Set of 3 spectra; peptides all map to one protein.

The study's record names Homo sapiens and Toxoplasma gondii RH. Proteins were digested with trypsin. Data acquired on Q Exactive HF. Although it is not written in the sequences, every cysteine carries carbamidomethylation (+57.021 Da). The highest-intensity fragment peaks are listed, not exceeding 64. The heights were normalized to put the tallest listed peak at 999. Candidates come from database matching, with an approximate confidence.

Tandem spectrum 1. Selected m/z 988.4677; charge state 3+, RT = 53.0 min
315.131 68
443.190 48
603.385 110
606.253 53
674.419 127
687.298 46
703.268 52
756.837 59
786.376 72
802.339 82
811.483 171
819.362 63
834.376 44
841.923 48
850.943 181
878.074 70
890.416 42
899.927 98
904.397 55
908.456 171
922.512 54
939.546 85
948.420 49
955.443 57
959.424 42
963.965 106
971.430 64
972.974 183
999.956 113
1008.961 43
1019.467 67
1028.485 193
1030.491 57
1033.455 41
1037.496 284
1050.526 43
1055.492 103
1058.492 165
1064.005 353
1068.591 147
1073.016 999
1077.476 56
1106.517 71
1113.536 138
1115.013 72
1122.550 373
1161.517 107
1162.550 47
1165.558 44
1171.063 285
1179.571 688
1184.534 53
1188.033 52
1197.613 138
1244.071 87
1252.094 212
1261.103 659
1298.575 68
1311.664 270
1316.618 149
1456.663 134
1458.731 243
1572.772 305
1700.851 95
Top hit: ANEQYNVAEEDKNFNEEQHASQLKK (99%)
Interpreted peaks: b3 = 315.131, b4 = 443.190, y5 = 603.385, b5 = 606.253, y6 = 674.419, b12-18^2 = 687.298, b6-17 = 703.268, b7-17 = 802.339, y7 = 811.483, b7 = 819.362, y14-18^2 = 841.923, y14^2 = 850.943, b8 = 890.416, y15-17^2 = 899.927, y15^2 = 908.456, y8-17 = 922.512, y8 = 939.546, b16^2 = 948.420, y16-18^2 = 963.965, y16^2 = 972.974, y17-18^2 = 1028.485, y17^2 = 1037.496, y18-18^2 = 1064.005, y9 = 1068.591, y18^2 = 1073.016, y19-18^2 = 1113.536, y19^2 = 1122.550, y20-17^2 = 1171.063, y20^2 = 1179.571, y10 = 1197.613, y21-18^2 = 1252.094, y21^2 = 1261.103, y11 = 1311.664, y22-17^2 = 1316.618, y12 = 1458.731, y13 = 1572.772, y14 = 1700.851

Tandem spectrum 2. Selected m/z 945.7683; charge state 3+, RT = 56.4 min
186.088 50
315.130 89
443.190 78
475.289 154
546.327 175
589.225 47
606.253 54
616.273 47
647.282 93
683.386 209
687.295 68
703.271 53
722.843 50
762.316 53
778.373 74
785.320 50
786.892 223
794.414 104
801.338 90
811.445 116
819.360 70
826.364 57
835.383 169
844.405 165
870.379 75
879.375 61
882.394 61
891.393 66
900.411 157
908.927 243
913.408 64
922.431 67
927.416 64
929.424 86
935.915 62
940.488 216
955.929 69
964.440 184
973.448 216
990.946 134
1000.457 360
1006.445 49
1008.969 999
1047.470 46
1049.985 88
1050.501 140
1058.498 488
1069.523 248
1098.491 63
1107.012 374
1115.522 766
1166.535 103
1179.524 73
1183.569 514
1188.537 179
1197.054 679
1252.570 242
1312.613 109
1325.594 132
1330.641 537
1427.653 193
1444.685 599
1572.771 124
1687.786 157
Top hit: ANEQYNVAEEDKNFNEEQHASQLK (99%)
Interpreted peaks: b2 = 186.088, b3 = 315.130, b4 = 443.190, y4 = 475.289, y5 = 546.327, b5-17 = 589.225, b5 = 606.253, y6 = 683.386, b12-18^2 = 687.295, b6-17 = 703.271, y12^2 = 722.843, y13-17^2 = 778.373, y13^2 = 786.892, y7-17 = 794.414, y7 = 811.445, b7 = 819.360, y14^2 = 844.405, y15-17^2 = 900.411, y15^2 = 908.927, y8 = 940.488, y16-18^2 = 964.440, y16^2 = 973.448, y17-17^2 = 1000.457, y17^2 = 1008.969, y18-17^2 = 1049.985, y18^2 = 1058.498, y9 = 1069.523, y19-17^2 = 1107.012, y19^2 = 1115.522, y10-17 = 1166.535, y10 = 1183.569, y20-17^2 = 1188.537, y20^2 = 1197.054, y21-17^2 = 1252.570, y11-18 = 1312.613, y22^2 = 1325.594, y11 = 1330.641, y12-17 = 1427.653, y12 = 1444.685, y13 = 1572.771, y14 = 1687.786

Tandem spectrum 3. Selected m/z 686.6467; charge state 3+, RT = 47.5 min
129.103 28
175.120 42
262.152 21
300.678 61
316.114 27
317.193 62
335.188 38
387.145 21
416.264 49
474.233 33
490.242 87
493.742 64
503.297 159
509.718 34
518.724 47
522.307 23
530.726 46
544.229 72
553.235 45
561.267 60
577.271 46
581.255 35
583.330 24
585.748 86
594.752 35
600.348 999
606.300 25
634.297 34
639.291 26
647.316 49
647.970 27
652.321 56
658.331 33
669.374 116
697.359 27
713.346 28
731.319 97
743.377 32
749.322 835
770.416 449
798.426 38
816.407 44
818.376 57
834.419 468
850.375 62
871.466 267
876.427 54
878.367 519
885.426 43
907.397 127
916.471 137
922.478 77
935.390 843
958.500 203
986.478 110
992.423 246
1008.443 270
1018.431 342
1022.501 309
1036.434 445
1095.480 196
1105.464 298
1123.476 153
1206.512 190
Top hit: GRFESGDEGTSTM(+15.99)SPSVAAR (99%)
Interpreted peaks: y1 = 175.120, y6^2 = 300.678, y3 = 317.193, y7-18^2 = 335.188, y4 = 416.264, b4 = 490.242, y5 = 503.297, b10-18^2 = 509.718, b10^2 = 518.724, b11-18^2 = 553.235, b5 = 577.271, y6 = 600.348, a6 = 606.300, b6 = 634.297, y7-18 = 669.374, b7-18 = 731.319, b7 = 749.322, y8-64 = 770.416, y8-18 = 816.407, y8 = 834.419, a8 = 850.375, y9-64 = 871.466, b8 = 878.367, a9 = 907.397, b9 = 935.390, y10-64 = 958.500, a10 = 1008.443, b10-18 = 1018.431, y10 = 1022.501, b10 = 1036.434, a11 = 1095.480, b11-18 = 1105.464, b11 = 1123.476, b12-18 = 1206.512

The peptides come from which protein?
Toxofilin (toxofilin, Q9NG25, Toxoplasma gondii).

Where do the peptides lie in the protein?
GRFESGDEGTSTMSPSVAAR (49-68), ANEQYNVAEEDKNFNEEQHASQLK (214-237), ANEQYNVAEEDKNFNEEQHASQLKK (214-238).

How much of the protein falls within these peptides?
Of 245 residues, they cover 45 (18%).